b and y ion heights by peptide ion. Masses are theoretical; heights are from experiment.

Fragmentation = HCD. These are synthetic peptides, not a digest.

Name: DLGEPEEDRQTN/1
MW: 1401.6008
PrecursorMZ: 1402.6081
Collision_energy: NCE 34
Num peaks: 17
133.061 2 y1
229.118 4 b2
286.140 3 b3
362.167 3 y3
415.182 5 b4
518.268 100 y4
633.295 37 y5
641.278 2 b6
762.338 24 y6
770.320 5 b7
988.433 93 y8
1041.448 19 b9
1117.476 3 y9
1169.507 3 b10
1174.497 7 y10
1270.555 40 b11
1287.581 80 y11

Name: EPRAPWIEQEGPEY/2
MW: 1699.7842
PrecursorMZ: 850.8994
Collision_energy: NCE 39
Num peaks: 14
182.081 13 y1
227.103 100 b2
311.124 7 y2
383.204 24 b3
408.177 41 y3
454.241 13 b4
465.198 10 y4
551.294 1 b5
737.373 20 b6
850.457 29 b7
979.500 20 b8
1107.558 12 b9
1236.601 8 b10
1293.622 8 b11

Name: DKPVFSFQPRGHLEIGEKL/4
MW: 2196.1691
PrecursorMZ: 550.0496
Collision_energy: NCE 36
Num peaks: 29
132.102 13 y1
244.129 28 b2
260.197 36 y2
341.182 2 b3
389.239 4 y3
401.239 1 y7²⁺
440.250 2 b4
446.261 32 y4
466.242 4 b12³⁺
508.616 3 y13³⁺
537.626 6 y14³⁺
559.345 24 y5
586.649 12 y15³⁺
587.319 9 b5
624.857 19 y11²⁺
652.023 24 y17³⁺
674.351 2 b6
688.388 13 y6
688.886 6 y12²⁺
698.860 28 b12²⁺
755.402 4 b13²⁺
762.420 15 y13²⁺
801.472 4 y7
805.936 36 y14²⁺
819.923 4 b14²⁺
821.419 1 b7
879.470 100 y15²⁺
929.005 26 y16²⁺
1248.706 5 y11

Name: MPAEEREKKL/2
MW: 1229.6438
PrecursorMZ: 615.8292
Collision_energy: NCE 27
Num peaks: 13
229.101 27 b2
260.197 80 y2
300.138 24 b3
388.292 24 y3
486.234 25 b8²⁺
501.783 28 y8²⁺
673.436 25 y5
802.478 30 y6
843.367 61 b7
931.521 25 y7
971.461 100 b8
1002.558 85 y8
1099.611 78 y9

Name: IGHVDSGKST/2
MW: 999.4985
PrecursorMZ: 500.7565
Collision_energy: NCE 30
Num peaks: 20
120.066 17 y1
171.113 9 b2
207.098 37 y2
308.172 72 b3
335.193 5 y3
347.174 14 y7²⁺
392.214 4 y4
397.711 24 b8²⁺
407.240 22 b4
415.704 100 y8²⁺
441.227 44 b9²⁺
444.215 59 y9²⁺
479.246 20 y5
522.267 15 b5
594.273 33 y6
609.299 7 b6
666.321 22 b7
693.341 40 y7
794.416 34 b8
887.422 8 y9